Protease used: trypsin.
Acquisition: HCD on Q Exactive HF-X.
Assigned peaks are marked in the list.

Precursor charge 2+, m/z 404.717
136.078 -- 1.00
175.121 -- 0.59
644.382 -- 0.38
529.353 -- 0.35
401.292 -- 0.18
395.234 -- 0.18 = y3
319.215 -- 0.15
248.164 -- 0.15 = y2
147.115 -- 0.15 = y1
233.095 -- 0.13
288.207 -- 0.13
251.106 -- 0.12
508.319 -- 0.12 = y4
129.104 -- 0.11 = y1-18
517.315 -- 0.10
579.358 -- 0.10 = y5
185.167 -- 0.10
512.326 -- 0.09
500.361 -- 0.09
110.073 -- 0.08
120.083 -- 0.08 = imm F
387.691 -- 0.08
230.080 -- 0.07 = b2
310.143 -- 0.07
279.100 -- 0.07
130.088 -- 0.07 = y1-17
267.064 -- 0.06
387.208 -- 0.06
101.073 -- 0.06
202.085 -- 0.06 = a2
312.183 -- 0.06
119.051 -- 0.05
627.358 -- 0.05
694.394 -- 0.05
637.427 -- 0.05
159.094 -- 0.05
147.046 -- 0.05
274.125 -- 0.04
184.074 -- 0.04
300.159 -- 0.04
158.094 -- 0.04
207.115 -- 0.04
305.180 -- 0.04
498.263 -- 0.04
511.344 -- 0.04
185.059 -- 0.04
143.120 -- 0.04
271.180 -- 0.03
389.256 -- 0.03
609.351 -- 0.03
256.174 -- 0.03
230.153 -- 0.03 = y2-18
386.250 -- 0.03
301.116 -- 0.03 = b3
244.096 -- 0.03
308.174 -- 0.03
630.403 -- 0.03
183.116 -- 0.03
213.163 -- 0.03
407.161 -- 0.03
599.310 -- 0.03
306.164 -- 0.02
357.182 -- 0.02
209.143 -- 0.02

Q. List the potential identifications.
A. NDALFTK (probable)